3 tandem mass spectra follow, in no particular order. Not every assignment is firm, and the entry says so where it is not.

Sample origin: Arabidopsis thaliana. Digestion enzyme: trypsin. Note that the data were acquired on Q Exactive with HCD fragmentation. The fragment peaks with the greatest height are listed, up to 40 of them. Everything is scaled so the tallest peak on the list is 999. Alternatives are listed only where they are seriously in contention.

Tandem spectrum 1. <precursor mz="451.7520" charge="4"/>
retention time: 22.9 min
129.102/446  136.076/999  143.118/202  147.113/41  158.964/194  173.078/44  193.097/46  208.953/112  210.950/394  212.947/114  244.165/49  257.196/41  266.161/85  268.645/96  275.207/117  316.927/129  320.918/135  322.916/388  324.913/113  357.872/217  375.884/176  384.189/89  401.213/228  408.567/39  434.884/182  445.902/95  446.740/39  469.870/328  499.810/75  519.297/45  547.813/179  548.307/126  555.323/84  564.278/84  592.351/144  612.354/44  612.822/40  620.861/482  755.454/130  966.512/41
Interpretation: KQSGYGGQTK[Methyl]PVFHKK
ID confidence: low
Other possibilities: none
Fragment matches:
y1-H2O 129.102
immonium Y 136.076
y1 147.113
y2-H2O 257.196
y2 275.207
b4-NH3 384.189
b4 401.213
y8++ 499.810
y9-NH3++ 555.323
b5 564.278
y10++ 592.351
y11++ 620.861
y6 755.454

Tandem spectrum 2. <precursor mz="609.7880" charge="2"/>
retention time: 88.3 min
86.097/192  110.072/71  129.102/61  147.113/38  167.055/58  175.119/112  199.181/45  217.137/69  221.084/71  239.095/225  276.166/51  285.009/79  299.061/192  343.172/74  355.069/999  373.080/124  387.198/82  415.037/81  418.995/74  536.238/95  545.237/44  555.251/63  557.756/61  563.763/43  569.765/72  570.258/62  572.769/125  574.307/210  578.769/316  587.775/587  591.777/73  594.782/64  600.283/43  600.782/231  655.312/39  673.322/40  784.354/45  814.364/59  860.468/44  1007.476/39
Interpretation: ISGLIYEETR, carrying a calcium ion in place of two protons (+37.947 Da) at an undetermined site
ID confidence: low
Other possibilities: none
Fragment matches:
immonium L/I 86.097
y1 175.119
y2 276.166
y3-H2O 387.198
prec-H2O++ 600.782
b7 814.364

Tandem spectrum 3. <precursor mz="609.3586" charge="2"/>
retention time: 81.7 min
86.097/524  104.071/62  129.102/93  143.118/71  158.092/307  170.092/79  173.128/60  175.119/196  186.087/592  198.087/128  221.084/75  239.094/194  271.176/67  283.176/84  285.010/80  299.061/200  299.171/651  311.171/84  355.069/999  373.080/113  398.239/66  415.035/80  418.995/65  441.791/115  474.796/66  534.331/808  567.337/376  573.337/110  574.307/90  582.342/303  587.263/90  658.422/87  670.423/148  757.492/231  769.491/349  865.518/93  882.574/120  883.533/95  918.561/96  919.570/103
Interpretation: NAIVEILK[Hex]R
ID confidence: moderate
Other possibilities: none
Fragment matches:
immonium L/I 86.097
a2 158.092
y1 175.119
b2 186.087
a3 271.176
b3 299.171
b4 398.239